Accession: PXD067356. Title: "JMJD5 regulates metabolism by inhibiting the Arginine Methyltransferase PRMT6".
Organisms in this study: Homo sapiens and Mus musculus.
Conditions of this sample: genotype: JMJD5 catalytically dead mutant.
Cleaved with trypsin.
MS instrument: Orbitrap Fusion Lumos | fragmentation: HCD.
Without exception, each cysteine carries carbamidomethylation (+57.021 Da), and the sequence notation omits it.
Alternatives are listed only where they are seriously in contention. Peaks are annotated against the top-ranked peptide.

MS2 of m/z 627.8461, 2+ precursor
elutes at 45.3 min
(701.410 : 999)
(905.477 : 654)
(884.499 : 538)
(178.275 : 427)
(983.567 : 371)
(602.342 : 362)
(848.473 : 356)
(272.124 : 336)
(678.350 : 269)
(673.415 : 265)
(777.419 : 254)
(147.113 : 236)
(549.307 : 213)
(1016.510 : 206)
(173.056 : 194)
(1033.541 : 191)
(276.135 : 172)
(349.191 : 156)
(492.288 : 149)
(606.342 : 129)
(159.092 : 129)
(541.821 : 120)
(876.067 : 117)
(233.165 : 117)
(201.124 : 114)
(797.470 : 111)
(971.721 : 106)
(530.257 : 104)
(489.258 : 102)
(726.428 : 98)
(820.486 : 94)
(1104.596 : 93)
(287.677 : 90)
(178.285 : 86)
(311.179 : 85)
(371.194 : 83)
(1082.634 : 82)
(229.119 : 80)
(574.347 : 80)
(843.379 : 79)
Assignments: 884.499 [y7] | 983.567 [y8] | 272.124 [b2] | 147.113 [y1] | 173.056 [b1] | 492.288 [y8 2+] | 541.821 [y9 2+] | 797.470 [y6] | 726.428 [y5] | 371.194 [b3] | 1082.634 [y9]
Assignment: (+43.01)-EVVSALRYFK
Confidence: very likely, 85%
Mods: carbamylation on the N-terminus; Share of listed intensity explained: 27%; Cleavages seen: 6 of 9; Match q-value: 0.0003